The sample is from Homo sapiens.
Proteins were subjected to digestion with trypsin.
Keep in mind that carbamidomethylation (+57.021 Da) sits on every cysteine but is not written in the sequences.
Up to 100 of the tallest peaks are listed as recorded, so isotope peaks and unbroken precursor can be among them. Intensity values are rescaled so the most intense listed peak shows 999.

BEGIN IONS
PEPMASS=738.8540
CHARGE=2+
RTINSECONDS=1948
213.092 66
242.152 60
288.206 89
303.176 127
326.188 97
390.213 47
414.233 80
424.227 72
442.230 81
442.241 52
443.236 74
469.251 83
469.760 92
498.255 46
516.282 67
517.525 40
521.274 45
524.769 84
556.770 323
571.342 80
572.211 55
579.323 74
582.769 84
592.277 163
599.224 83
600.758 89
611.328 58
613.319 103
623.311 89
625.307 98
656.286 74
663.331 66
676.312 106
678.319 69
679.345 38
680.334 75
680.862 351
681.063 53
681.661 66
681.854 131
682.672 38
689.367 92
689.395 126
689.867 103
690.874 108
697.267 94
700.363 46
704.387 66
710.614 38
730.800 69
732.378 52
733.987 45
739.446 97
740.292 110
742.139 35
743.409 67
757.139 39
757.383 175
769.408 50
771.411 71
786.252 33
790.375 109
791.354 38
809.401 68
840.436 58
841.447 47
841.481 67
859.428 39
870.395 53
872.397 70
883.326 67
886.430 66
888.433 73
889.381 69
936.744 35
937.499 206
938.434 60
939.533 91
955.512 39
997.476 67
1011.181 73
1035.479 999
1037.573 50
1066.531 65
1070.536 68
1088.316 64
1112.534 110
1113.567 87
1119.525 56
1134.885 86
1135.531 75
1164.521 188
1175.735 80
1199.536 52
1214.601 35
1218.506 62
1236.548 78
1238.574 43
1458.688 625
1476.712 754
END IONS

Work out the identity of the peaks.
[(242.15, "b2"), (414.23, "a4"), (424.23, "b4-H2O"), (442.23, "b4"), (469.25, "y9-H3PO4(2+)"), (521.27, "b5-H2O"), (571.34, "y5"), (582.77, "y10(2+)"), (679.35, "b7-H3PO4"), (689.87, "p-H3PO4(2+)"), (769.41, "y7-H3PO4"), (840.44, "y8-H3PO4"), (841.45, "y8-H3PO4 M+1"), (937.50, "y9-H3PO4"), (938.43, "y8"), (1035.48, "y9"), (1066.53, "y10-H3PO4"), (1119.53, "b11-H3PO4"), (1164.52, "y10"), (1218.51, "y11-NH3"), (1476.71, "p")]

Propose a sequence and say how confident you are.
QLAEPAS[Phospho]EPDVLK
Confidence in the match: 99%

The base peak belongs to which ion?
The peak at m/z 1035.479 belongs to y9, i.e. the last 9 residues (PASEPDVLK), charge 1+.

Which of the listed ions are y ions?
y5, y8, y9 and y10.

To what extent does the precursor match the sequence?
+1.7 ppm, based on a calculated m/z of 738.8527.